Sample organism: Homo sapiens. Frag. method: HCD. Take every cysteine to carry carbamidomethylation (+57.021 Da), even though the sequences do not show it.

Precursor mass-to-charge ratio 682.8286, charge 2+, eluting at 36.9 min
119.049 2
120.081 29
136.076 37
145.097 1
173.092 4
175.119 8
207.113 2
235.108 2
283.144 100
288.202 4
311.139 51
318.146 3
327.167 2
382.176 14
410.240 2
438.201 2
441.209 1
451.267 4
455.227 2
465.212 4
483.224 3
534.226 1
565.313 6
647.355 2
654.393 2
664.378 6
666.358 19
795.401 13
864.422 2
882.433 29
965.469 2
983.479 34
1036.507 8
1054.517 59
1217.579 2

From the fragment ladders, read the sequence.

Precursor (2+) at m/z 682.8286: neutral mass 1363.643 Da.

y ladder (C-terminus first), start = water + proton (19.018):
y1 175.119: +156.101 = R
y2 288.202: +113.083 = L/I
y3 451.267: +163.065 = Y
y4 565.313: +114.046 = N
y5 666.358: +101.045 = T
y6 795.401: +129.043 = E
y7 882.433: +87.032 = S
y8 983.479: +101.046 = T
y9 1054.517: +71.038 = A
y10 1217.579: +163.062 = Y
Between the last y ion and the whole peptide (MH+): 147.07 = F

b series, N-terminal end first, starting from the mass of a proton (1.007):
b2 311.139: +310.132 = a gap (could be F + Y, in either order)
b3 382.176: +71.037 = A
b4 483.224: +101.048 = T

The spectrum matches FYATSETNYIR, whose calculated mass is 1363.641 Da. These steps cannot tell L from I.

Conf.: secure
Peaks accounted for:
m/z 120.08: Imm-F
m/z 136.08: Imm-Y
m/z 145.10: internal AT-CO
m/z 173.09: internal AT
m/z 175.12: y1
m/z 207.11: internal YA-CO
m/z 235.11: internal YA
m/z 283.14: a2
m/z 288.20: y2
m/z 311.14: b2
m/z 382.18: b3
m/z 451.27: y3
m/z 455.23: a4
m/z 465.21: b4-H2O
m/z 483.22: b4
m/z 565.31: y4
m/z 666.36: y5
m/z 795.40: y6
m/z 864.42: y7-H2O
m/z 882.43: y7
m/z 965.47: y8-H2O
m/z 983.48: y8
m/z 1036.51: y9-H2O
m/z 1054.52: y9
m/z 1217.58: y10